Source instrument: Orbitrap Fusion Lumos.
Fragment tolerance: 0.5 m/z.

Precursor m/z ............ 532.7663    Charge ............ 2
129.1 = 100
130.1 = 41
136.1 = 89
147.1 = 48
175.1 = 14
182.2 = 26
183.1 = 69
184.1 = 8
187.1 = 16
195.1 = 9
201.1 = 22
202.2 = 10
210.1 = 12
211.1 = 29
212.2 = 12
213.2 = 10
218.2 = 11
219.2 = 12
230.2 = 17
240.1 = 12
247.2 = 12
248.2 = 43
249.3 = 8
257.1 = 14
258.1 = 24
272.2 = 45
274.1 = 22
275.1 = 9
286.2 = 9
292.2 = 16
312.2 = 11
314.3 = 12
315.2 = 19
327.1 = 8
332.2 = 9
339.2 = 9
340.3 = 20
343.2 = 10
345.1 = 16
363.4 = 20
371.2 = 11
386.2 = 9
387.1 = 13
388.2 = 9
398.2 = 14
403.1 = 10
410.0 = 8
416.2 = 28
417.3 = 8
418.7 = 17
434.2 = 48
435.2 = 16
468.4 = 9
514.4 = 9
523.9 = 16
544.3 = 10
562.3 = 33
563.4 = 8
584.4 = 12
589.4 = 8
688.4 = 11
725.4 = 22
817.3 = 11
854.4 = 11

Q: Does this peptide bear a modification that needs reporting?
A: Yes, it carries ammonia loss on the N-terminus.

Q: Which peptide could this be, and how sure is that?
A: [Ammonia-loss]-QVEYKGETK (confident, 99%)

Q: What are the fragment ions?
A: {"129.1": "y1-H2O", "136.1": "immonium Y", "183.1": "a2", "434.2": "y4", "147.1": "y1", "248.2": "y2", "562.3": "y5", "211.1": "b2", "416.2": "y4-H2O", "725.4": "y6", "340.3": "b3", "363.4": "y6(2+)", "230.2": "y2-H2O", "435.2": "y4+i", "523.9": "p-H2O(2+)", "688.4": "b6", "312.2": "a3", "854.4": "y7", "817.3": "b7", "544.3": "y5-H2O", "417.3": "y4-H2O+i", "563.4": "y5+i"}

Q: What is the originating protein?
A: Heat shock cognate 71 kDa protein (Hspa8, P63017), residues 104 to 112.

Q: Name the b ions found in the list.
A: b2, b3, b6 and b7.

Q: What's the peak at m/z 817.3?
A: The ion b7 gives the peak at m/z 817.3; it corresponds to the first 7 residues (QVEYKGE), charge 1+.